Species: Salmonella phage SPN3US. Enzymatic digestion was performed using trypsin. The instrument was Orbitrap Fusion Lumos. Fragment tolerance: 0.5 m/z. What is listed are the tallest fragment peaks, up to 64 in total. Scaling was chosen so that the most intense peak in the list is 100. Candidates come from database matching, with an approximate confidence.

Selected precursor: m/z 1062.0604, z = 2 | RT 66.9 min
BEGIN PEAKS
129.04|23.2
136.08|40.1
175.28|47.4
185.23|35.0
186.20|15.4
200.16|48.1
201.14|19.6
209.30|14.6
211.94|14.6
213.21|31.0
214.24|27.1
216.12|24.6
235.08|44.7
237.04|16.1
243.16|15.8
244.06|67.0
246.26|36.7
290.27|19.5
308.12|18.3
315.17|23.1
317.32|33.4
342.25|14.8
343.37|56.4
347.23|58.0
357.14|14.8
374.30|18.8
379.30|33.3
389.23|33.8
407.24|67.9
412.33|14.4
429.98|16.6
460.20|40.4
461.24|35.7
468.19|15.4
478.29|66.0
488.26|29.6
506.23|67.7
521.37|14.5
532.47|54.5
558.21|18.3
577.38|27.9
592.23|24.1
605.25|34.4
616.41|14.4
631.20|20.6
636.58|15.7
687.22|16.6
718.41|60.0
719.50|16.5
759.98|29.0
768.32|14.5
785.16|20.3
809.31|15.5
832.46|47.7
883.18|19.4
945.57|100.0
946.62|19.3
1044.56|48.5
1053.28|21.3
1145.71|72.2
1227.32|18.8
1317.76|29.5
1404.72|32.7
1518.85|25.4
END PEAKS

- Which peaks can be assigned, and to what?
  175.28 [y1 +R], 246.26 [y2 +A], 347.23 [y3 +T], 532.47 [y4 +K(cam)], 718.41 [y6 +SV], 832.46 [y7 +N], 945.57 [y8 +L], 1044.56 [y9 +V], 1145.71 [y10 +T], 1317.76 [y12 +GD], 1404.72 [y13 +S], 1518.85 [y14 +N], 759.98 [y14^2+], 407.24 [b4], 506.23 [b5 +V], 605.25 [b6 +V], 389.23 [b4-H2O], 488.26 [b5-H2O], 235.08 [a2], 478.29 [a5], 577.38 [a6], 1053.28 [p-H2O^2+], 136.08 [imm. Y], 946.62 [y8 isotope]

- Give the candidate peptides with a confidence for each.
  VYSGVVNSGDTVLNSVK(cam)TAR
Match confidence: 0.90
Other contenders: none close

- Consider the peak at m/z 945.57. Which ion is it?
  mz=945.57; ion=y8; description=the last 8 residues (LNSVKTAR), charge 1+

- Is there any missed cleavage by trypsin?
  It has none.

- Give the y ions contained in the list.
  y1, y2, y3, y4, y6, y7, y8, y9, y10, y12, y13 and y14.

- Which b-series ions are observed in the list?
  b4, b5 and b6.